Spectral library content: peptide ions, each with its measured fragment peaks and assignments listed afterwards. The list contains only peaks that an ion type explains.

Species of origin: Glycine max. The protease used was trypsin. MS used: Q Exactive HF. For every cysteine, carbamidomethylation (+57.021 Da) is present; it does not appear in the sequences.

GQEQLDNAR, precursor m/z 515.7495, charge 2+
84.045 45.48 = immonium E-H2O
86.097 95.82 = immonium L/I
87.056 4.36 = immonium N
88.039 4.23 = immonium D
101.071 26.60 = immonium Q
102.056 19.62 = immonium E
112.087 7.91 = immonium R-NH3
158.092 16.13 = a2
169.061 63.04 = b2-NH3
175.119 53.86 = y1
186.087 100.00 = b2
229.130 6.60 = y2-NH3
240.098 23.47 = internal QE-H2O
246.157 7.86 = y2
258.108 14.95 = internal QE
298.103 14.79 = b3-NH3
315.128 12.49 = b3
343.171 5.44 = y3-NH3
360.199 47.54 = y3
458.203 5.55 = y4-NH3
475.226 57.52 = y4
571.283 5.08 = y5-NH3
588.309 61.56 = y5
699.337 7.99 = y6-NH3
716.368 36.61 = y6
827.395 7.60 = y7-H2O
845.408 54.12 = y7
Reliability: 99%

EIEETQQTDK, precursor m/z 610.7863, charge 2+
86.097 25.42 = immonium L/I
101.072 7.39 = immonium Q
102.055 46.66 = a1
129.103 14.32 = y1-H2O
130.086 6.81 = y1-NH3
147.113 17.05 = y1
212.103 3.07 = internal TQ-H2O
213.087 8.61 = internal ET-H2O
215.139 100.00 = a2
225.123 16.56 = b2-H2O
230.113 10.33 = internal TQ
231.098 2.31 = internal ET
241.081 13.96 = internal EE-H2O
243.135 16.92 = b2
257.124 2.43 = internal QQ
259.093 13.28 = internal EE
262.140 14.40 = y2
341.146 7.58 = internal ETQ-H2O
354.166 8.68 = b3-H2O
359.157 2.05 = internal ETQ
363.188 22.28 = y3
473.232 6.88 = y4-H2O
474.220 13.29 = y4-NH3
491.245 14.47 = y4
584.257 2.50 = b5-H2O
601.289 2.56 = y5-H2O
619.310 9.78 = y5
720.352 31.69 = y6
831.381 6.42 = y7-H2O
849.396 21.95 = y7
942.410 2.47 = b8-NH3
978.438 31.05 = y8
Reliability: 99%

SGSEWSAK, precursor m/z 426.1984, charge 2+
60.045 100.00 = a1
84.045 29.71 = immonium E-H2O
84.081 79.88 = immonium K-NH3
102.055 24.04 = immonium E
117.066 43.19 = a2
127.050 55.03 = b2-H2O
129.102 78.27 = y1-H2O
130.086 30.00 = y1-NH3
145.061 76.32 = b2
147.113 46.24 = y1
159.092 21.22 = immonium W
201.123 12.40 = y2-NH3
218.150 25.00 = y2
305.182 35.57 = y3
491.261 25.88 = y4
620.300 9.58 = y5
707.331 11.65 = y6
Reliability: 99%

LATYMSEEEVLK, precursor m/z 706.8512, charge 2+
102.056 20.92 = immonium E
104.053 27.44 = immonium M
129.102 76.46 = y1-H2O
130.087 36.67 = y1-NH3
136.076 98.68 = immonium Y
147.113 72.95 = y1
157.134 90.58 = a2
185.129 100.00 = b2
260.196 54.39 = y2
268.166 48.54 = b3-H2O
286.176 38.79 = b3
359.266 20.59 = y3
475.163 17.63 = internal SEEE
617.350 9.74 = y5
746.390 10.35 = y6
833.424 68.26 = y7
964.467 60.40 = y8
Reliability: 99%